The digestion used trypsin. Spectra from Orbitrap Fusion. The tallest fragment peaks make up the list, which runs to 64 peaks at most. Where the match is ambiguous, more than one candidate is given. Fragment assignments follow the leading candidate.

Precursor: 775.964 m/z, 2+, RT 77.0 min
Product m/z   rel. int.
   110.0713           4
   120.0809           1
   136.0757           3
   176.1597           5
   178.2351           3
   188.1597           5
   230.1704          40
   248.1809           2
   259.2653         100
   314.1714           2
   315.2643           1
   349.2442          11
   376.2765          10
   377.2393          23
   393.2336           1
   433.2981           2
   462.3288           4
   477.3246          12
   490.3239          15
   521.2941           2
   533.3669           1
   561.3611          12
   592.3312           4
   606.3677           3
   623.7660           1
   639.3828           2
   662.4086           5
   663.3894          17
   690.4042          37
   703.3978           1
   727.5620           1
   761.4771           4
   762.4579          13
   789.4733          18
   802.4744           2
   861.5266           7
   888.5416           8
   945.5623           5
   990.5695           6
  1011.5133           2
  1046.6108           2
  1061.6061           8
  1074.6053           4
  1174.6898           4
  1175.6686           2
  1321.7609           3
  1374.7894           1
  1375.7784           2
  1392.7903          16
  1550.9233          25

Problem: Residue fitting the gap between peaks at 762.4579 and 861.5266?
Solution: For a gap of 99.0687, the match is valine (V), with residue mass 99.0684.

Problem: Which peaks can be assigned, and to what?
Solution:
376.2765,y1 +K[TMT6plex]
477.3246,y2 +T
606.3677,y3 +E
663.3894,y4 +G
762.4579,y5 +V
861.5266,y6 +V
990.5695,y7 +E
1061.6061,y8 +A
1174.6898,y9 +L
377.2393,b1 +[TMT6plex]-F
490.3239,b2 +L
561.3611,b3 +A
690.4042,b4 +E
789.4733,b5 +V
888.5416,b6 +V
945.5623,b7 +G
1074.6053,b8 +E
349.2442,a1
462.3288,a2
533.3669,a3
662.4086,a4
761.4771,a5
1046.6108,a8
1550.9233,prec
314.1714,internal LAE
120.0809,immonium F
230.1704,whole tag

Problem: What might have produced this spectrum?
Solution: [TMT6plex]-FLAEVVGETK[TMT6plex]
Posterior probability: 0.99
Other possibilities: none close

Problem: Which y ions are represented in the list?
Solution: y1, y2, y3, y4, y5, y6, y7, y8 and y9.